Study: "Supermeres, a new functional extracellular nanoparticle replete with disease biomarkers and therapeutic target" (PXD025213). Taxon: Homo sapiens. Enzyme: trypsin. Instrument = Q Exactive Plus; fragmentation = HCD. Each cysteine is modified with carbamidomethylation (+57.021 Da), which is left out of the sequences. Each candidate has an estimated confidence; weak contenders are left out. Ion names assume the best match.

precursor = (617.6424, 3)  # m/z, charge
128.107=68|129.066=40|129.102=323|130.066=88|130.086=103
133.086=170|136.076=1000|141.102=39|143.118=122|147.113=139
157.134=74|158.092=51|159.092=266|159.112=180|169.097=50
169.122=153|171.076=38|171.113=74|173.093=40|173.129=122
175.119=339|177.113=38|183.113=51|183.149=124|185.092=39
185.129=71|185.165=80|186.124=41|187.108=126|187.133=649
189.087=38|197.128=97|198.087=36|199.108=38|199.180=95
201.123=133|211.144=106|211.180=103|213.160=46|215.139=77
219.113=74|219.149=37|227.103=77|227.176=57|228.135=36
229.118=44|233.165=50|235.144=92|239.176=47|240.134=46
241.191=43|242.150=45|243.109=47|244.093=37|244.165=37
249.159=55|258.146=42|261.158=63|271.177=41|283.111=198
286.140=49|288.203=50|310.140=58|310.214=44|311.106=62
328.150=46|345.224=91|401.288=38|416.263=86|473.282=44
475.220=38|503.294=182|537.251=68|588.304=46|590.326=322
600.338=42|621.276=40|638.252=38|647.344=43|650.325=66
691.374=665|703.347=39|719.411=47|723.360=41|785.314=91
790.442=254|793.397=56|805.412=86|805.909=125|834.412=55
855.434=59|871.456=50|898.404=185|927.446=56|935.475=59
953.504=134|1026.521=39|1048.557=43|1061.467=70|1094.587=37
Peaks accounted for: 175.119 (y1 +R), 288.203 (y2 +I), 345.224 (y3 +G), 416.263 (y4 +A), 503.294 (y5 +S), 590.326 (y6 +S), 691.374 (y7 +T), 790.442 (y8 +V), 953.504 (y9 +Y), 311.106 (b2 +M[+15.9949]Y), 638.252 (b5 +PET), 785.314 (b6 +F), 898.404 (b7 +L), 1061.467 (b8 +Y), 158.092 (y1-NH3), 271.177 (y2-NH3), 283.111 (a2), 242.150 (internal AGI), 310.140 (internal PET-H2O), 328.150 (internal PET), 475.220 (internal PETF), 588.304 (internal PETFL), 136.076 (immonium Y)
Best match: M[+15.9949]YPETFLYVTSSAGIR
Estimated confidence: 99%
Modified residues: oxidation on M1 | Molecular formula: C84H127N19O26S | Calculated monoisotopic mass: 1849.8920 Da | Mass error: +7.2 ppm | Cleavages seen: 12 of 15 | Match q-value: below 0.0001 | Precursor neutral mass: 1849.905 Da